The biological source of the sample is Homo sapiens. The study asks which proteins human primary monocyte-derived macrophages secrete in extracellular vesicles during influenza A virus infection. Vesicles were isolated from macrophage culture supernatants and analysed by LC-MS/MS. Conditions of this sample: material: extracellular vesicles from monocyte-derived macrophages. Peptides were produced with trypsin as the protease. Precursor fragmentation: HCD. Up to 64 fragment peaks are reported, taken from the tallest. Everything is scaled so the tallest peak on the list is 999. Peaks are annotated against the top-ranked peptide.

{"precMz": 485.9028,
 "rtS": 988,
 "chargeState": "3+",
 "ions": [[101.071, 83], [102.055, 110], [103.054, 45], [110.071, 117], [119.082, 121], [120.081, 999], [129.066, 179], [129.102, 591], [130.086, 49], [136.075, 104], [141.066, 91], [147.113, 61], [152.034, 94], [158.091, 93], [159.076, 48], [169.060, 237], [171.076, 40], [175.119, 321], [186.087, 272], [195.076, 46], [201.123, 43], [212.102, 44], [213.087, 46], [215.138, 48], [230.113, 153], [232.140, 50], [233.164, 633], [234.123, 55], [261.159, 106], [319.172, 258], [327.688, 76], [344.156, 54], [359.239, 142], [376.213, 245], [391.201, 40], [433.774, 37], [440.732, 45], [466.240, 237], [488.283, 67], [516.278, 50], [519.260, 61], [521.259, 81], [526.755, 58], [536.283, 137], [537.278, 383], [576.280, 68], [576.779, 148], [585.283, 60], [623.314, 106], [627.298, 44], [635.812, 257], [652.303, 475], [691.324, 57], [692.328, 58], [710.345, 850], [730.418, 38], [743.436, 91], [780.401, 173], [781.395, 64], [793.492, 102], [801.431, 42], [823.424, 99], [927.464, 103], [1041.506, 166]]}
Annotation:
101.07 imm(Q)
120.08 imm(F)
158.09 a2
169.06 b2-NH3
175.12 y1
186.09 b2
212.10 internal-QT-H2O
230.11 internal-QT
232.14 y2
319.17 y3
344.16 internal-TQN
466.24 y4
521.26 y9++
537.28 y5
576.28 y10-H2O++
576.78 y10-NH3++
585.28 y10++
627.30 y11-NH3++
635.81 y11++
652.30 y6
691.32 y12-NH3++
780.40 y7
927.46 y8
1041.51 y9
Putative peptide: GQTQNFKDAFSGR 0.99
Molecular formula: C62H94N20O21 | Calculated mass: 1454.6902 Da | Precursor error: -2.5 ppm | Backbone bonds with an ion: 11 of 12 | Source protein: Cystine/glutamate transporter (SLC7A11, Q9UPY5) | Protein positions: 216-228 | Protein's organism: Homo sapiens